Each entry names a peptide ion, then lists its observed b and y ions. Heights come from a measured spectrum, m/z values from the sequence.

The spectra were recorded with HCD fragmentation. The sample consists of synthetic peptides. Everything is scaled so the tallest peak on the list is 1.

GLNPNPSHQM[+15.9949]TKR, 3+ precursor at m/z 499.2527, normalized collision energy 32
171.11; 0.352 = b2
175.12; 0.125 = y1
285.16; 0.116 = b3
408.71; 0.064 = y6^2+
452.23; 0.060 = y7^2+
496.25; 0.026 = b5
500.75; 0.947 = y8^2+
557.77; 0.240 = y9^2+
606.30; 1.000 = y10^2+
663.32; 0.278 = y11^2+
679.36; 0.106 = y5
816.41; 0.028 = y6
903.45; 0.054 = y7
1000.50; 0.342 = y8

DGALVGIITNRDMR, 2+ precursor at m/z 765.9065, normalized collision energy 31
173.06; 0.021 = b2
175.12; 0.073 = y1
244.09; 0.161 = b3
306.16; 1.000 = y2
357.18; 0.100 = b4
421.19; 0.012 = y3
453.23; 0.007 = y7^2+
456.25; 0.021 = b5
509.78; 0.006 = y8^2+
513.27; 0.029 = b6
538.29; 0.020 = y9^2+
577.29; 0.004 = y4
587.82; 0.021 = y10^2+
626.35; 0.015 = b7
644.36; 0.016 = y11^2+
679.88; 0.007 = y12^2+
691.33; 0.004 = y5
708.39; 0.471 = y13^2+
739.43; 0.002 = b8
792.38; 0.010 = y6
905.46; 0.012 = y7
1018.55; 0.007 = y8
1075.57; 0.030 = y9
1110.63; 0.051 = b11
1174.64; 0.010 = y10
1225.65; 0.316 = b12
1356.69; 0.012 = b13

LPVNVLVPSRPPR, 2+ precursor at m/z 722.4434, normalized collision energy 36
175.12; 0.617 = y1
211.14; 0.733 = b2
369.22; 0.550 = y3
424.26; 0.329 = b4
523.32; 0.595 = b5
665.90; 0.972 = y12^2+
709.41; 1.000 = y6
808.48; 0.322 = y7
921.56; 0.490 = y8
1134.67; 0.301 = y10

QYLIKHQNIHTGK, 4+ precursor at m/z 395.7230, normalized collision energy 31
147.11; 0.505 = y1
204.13; 0.426 = y2
221.62; 0.080 = y4^2+
305.18; 0.847 = y3
312.17; 0.226 = y8^3+
354.86; 0.065 = y9^3+
392.56; 0.202 = y10^3+
430.25; 0.251 = y11^3+
442.24; 0.435 = y4
467.75; 1.000 = y8^2+
531.79; 0.360 = y9^2+
588.34; 0.213 = y10^2+
669.37; 0.089 = y6
797.43; 0.186 = y7
934.49; 0.191 = y8

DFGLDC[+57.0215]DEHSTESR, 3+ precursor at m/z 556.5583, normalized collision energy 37
175.12; 0.277 = y1
262.15; 0.715 = y2
263.10; 0.460 = b2
320.12; 0.299 = b3
358.67; 0.171 = y6^2+
391.19; 0.130 = y3
423.19; 0.078 = y7^2+
480.70; 0.132 = y8^2+
492.24; 0.280 = y4
560.72; 0.479 = y9^2+
579.27; 1.000 = y5
618.23; 0.636 = y10^2+
674.78; 0.115 = y11^2+
703.29; 0.377 = y12^2+
716.33; 0.713 = y6
845.37; 0.324 = y7
960.40; 0.318 = y8
1120.43; 0.147 = y9
1235.46; 0.191 = y10

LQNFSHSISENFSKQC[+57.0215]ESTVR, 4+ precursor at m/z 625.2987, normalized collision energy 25
175.12; 0.100 = y1
242.15; 0.294 = b2
356.19; 0.042 = b3
375.24; 0.037 = y3
407.70; 0.053 = b7^2+
462.27; 0.052 = y4
504.25; 0.047 = y8^2+
547.77; 0.078 = y9^2+
590.29; 0.057 = b5
621.30; 0.601 = y10^2+
678.32; 0.196 = y11^2+
715.00; 0.082 = y18^3+
751.34; 0.132 = y6
753.01; 1.000 = y19^3+
786.36; 0.243 = y13^2+
795.70; 0.253 = y20^3+
814.38; 0.083 = b7
879.40; 0.086 = y7
886.42; 0.091 = y15^2+

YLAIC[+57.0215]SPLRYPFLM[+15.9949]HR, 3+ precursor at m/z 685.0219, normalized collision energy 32
175.12; 0.562 = y1
277.15; 0.879 = b2
312.18; 0.079 = y2
348.19; 0.350 = b3
568.30; 0.039 = y8^2+
673.36; 0.176 = y10^2+
716.88; 0.242 = y11^2+
719.37; 0.057 = y5
796.89; 0.573 = y12^2+
816.42; 0.085 = y6
853.44; 0.337 = y13^2+
888.96; 1.000 = y14^2+
945.50; 0.173 = y15^2+
979.48; 0.042 = y7

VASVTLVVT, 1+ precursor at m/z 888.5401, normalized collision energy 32
120.07; 0.007 = y1
171.11; 0.188 = b2
219.13; 0.137 = y2
258.14; 0.339 = b3
318.20; 0.032 = y3
357.21; 0.218 = b4
431.29; 0.022 = y4
458.26; 0.398 = b5
532.33; 0.013 = y5
571.34; 1.000 = b6
670.41; 0.332 = b7
769.48; 0.031 = b8

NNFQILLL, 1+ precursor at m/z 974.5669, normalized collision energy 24
229.09; 0.104 = b2
245.19; 0.011 = y2
358.27; 0.005 = y3
376.16; 0.175 = b3
471.35; 0.018 = y4
504.22; 0.524 = b4
599.41; 0.072 = y5
617.30; 1.000 = b5
730.39; 0.939 = b6
746.48; 0.025 = y6
843.47; 0.721 = b7

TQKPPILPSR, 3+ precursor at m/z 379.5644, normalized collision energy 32
175.12; 0.235 = y1
180.11; 0.102 = y3^2+
228.13; 0.037 = b4^2+
230.11; 0.115 = b2
236.65; 0.009 = y4^2+
262.15; 0.095 = y2
276.66; 0.061 = b5^2+
333.20; 0.014 = b6^2+
341.72; 0.050 = y6^2+
358.21; 0.039 = b3
359.20; 1.000 = y3
390.24; 0.114 = y7^2+
454.29; 0.026 = y8^2+
455.26; 0.148 = b4
472.29; 0.319 = y4
552.31; 0.024 = b5
585.37; 0.059 = y5
665.40; 0.099 = b6
682.42; 0.120 = y6
779.48; 0.091 = y7

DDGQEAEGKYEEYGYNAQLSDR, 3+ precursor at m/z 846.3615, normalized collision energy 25
175.12; 0.141 = y1
231.06; 0.255 = b2
288.08; 0.081 = b3
290.15; 0.113 = y2
309.66; 0.020 = y5^2+
377.18; 0.536 = y3
402.20; 0.084 = y7^2+
416.14; 0.272 = b4
483.74; 0.127 = y8^2+
490.26; 0.548 = y4
512.25; 0.057 = y9^2+
545.18; 0.268 = b5
547.23; 0.015 = b10^2+
593.78; 0.225 = y10^2+
611.75; 0.085 = b11^2+
616.22; 0.160 = b6
618.32; 0.625 = y5
676.27; 0.153 = b12^2+
689.36; 0.698 = y6
745.26; 0.173 = b7
757.80; 0.079 = b13^2+
786.31; 0.188 = b14^2+
802.28; 0.037 = b8
803.40; 1.000 = y7
867.84; 0.055 = b15^2+
896.91; 0.320 = y15^2+
924.86; 0.042 = b16^2+
930.38; 0.066 = b9
960.38; 0.171 = b17^2+
961.43; 0.301 = y16^2+
966.46; 0.407 = y8
996.95; 0.432 = y17^2+
1023.49; 0.831 = y9
1061.47; 0.389 = y18^2+
1080.95; 0.042 = b19^2+
1093.44; 0.092 = b10
1154.01; 0.046 = y20^2+
1186.55; 0.266 = y10
1222.49; 0.105 = b11
1315.59; 0.104 = y11
1351.53; 0.298 = b12
1444.63; 0.052 = y12
1514.59; 0.060 = b13
1571.61; 0.102 = b14
1607.70; 0.037 = y13
1734.68; 0.023 = b15

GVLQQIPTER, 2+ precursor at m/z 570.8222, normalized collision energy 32
157.10; 0.118 = b2
175.12; 0.086 = y1
270.18; 0.114 = b3
304.16; 0.016 = y2
398.24; 0.044 = b4
405.21; 0.032 = y3
436.24; 0.018 = y7^2+
492.78; 0.013 = y8^2+
502.26; 1.000 = y4
526.30; 0.039 = b5
615.35; 0.382 = y5
639.38; 0.027 = b6
743.40; 0.659 = y6
871.46; 0.376 = y7
984.55; 0.150 = y8

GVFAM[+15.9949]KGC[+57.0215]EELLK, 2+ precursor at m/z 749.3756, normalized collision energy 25
147.11; 0.423 = y1
157.10; 0.035 = b2
260.20; 0.417 = y2
304.17; 0.323 = b3
354.18; 0.021 = b7^2+
373.28; 0.208 = y3
375.20; 0.177 = b4
502.32; 0.154 = y4
522.24; 0.138 = b5
562.28; 0.176 = y9^2+
563.24; 0.182 = b10^2+
597.80; 0.357 = y10^2+
619.78; 0.183 = b11^2+
631.37; 0.021 = y5
650.33; 0.083 = b6
671.33; 1.000 = y11^2+
676.32; 0.062 = b12^2+
707.35; 0.037 = b7
720.86; 0.150 = y12^2+
791.40; 0.064 = y6
848.42; 0.751 = y7
867.39; 0.021 = b8
976.51; 0.387 = y8
996.43; 0.080 = b9
1123.55; 0.223 = y9
1125.47; 0.191 = b10
1194.59; 0.176 = y10
1238.55; 0.235 = b11
1341.65; 0.086 = y11
1351.64; 0.200 = b12